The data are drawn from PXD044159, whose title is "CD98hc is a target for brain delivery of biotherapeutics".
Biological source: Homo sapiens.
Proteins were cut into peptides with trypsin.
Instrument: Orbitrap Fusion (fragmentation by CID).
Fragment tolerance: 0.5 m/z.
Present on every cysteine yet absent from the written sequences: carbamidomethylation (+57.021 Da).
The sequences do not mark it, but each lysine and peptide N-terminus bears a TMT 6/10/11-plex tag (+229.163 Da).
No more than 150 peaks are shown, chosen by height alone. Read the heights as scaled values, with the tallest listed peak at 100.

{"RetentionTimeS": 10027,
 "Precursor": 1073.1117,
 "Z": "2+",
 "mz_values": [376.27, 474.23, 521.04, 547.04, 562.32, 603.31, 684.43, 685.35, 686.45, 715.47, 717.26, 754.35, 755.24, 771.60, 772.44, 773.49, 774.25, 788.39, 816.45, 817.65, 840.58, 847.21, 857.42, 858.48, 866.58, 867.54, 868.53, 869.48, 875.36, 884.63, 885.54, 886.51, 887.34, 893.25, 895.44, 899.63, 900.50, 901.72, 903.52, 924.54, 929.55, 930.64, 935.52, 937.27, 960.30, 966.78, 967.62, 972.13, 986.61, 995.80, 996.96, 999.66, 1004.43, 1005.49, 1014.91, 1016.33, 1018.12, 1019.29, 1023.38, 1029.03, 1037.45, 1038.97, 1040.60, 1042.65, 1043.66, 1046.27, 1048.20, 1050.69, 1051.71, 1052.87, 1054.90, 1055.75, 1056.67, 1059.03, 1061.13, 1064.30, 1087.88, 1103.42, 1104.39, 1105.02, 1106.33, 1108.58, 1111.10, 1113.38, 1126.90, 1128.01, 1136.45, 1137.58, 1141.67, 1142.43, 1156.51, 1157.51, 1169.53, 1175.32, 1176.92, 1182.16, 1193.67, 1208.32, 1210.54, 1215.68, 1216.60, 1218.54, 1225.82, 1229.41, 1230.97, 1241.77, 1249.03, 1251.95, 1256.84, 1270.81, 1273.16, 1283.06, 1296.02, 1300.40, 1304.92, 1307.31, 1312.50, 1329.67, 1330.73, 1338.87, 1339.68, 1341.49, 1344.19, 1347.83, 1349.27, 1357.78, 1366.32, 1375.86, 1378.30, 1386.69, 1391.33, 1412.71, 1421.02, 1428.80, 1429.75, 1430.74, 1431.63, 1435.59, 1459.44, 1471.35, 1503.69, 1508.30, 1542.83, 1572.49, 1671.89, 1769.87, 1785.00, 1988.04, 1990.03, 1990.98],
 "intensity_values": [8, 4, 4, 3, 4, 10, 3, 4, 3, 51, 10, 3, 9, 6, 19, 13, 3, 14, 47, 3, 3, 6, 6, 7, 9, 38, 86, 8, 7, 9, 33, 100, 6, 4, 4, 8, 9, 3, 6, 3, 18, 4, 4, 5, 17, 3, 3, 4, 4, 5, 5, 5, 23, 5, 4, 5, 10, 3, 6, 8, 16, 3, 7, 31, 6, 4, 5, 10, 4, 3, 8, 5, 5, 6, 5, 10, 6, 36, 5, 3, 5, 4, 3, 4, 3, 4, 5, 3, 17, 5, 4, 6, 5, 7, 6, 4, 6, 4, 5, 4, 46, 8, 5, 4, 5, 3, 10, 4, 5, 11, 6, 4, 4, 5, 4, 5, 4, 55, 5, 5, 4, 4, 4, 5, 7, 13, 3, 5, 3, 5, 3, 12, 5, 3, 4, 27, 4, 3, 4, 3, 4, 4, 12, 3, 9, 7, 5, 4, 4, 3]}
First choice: MIENASEVLITPLEK (0.99)
Mods: only the fixed ones
Elemental formula: C90[13C]8H167N19[15N]2O29S
Monoisotopic mass: 2144.2168 Da
Mass error: -3.7 ppm
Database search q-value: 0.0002
Protein match: Rho GTPase-activating protein 26 (ARHGAP26, Q9UNA1)
Protein's organism: Homo sapiens
Residues the ladder does not order: P12-E14
What each peak is: 1329.67 -> b_10, 715.47 -> y_4, 816.45 -> y_5, 1216.60 -> b_9, 1103.42 -> b_8, 1042.65 -> y_7, 1430.74 -> b_11, 1004.43 -> b_7, 772.44 -> y_12^2+, 929.55 -> y_6, 1141.67 -> y_8, 788.39 -> b_5, 1357.78 -> y_10, 1412.71 -> b_11-18, 1542.83 -> y_12, 1270.81 -> y_9, 717.26 -> b_4, 1064.30 -> precursor-18^2+, 603.31 -> b_3, 1671.89 -> y_13, 376.27 -> y_1, 1769.87 -> b_14, 875.36 -> b_6, 1043.66 -> y_7 M+1, 857.42 -> b_6-18, 1330.73 -> b_10 M+1, 1785.00 -> y_14, 1104.39 -> b_8 M+1, 1005.49 -> b_7 M+1, 474.23 -> b_2, 930.64 -> y_6 M+1, 1431.63 -> b_11 M+1, 1428.80 -> y_11, 817.65 -> y_5 M+1